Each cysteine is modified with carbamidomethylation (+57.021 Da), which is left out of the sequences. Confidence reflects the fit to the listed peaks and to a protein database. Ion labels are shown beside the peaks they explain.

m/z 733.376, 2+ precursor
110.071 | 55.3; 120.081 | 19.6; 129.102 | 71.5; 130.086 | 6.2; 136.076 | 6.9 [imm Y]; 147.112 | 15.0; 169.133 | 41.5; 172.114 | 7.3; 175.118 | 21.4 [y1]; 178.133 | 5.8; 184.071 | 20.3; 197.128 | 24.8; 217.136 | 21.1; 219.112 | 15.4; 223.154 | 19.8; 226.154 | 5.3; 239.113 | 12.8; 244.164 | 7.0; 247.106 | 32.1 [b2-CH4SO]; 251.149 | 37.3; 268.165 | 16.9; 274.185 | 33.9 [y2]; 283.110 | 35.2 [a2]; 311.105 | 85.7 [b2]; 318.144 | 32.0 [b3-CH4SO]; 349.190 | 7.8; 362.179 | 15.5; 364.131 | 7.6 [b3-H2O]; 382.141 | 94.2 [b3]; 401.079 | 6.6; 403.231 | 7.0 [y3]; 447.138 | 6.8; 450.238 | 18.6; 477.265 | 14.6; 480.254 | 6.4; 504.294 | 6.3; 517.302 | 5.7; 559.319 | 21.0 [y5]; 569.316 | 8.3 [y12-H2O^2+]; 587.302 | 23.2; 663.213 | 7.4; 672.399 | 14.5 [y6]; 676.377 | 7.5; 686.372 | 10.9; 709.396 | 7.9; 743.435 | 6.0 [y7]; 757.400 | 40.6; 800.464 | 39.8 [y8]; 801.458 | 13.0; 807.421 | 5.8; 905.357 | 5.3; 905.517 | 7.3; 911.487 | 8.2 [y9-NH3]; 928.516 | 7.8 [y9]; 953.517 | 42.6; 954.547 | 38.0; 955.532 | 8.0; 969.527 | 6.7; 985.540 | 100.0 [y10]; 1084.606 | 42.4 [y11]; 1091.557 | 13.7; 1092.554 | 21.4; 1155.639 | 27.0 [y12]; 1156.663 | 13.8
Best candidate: M(+15.99)YAVGQGALGVEVR
How sure: 99%
Monoisotopic mass: 1464.7395 Da | Explained intensity: 45% | Protein match: Porphobilinogen deaminase (HMBS, P08397) | Measured neutral mass: 1464.737 Da

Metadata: The sample material stems from Homo sapiens. Fragmentation was done with HCD.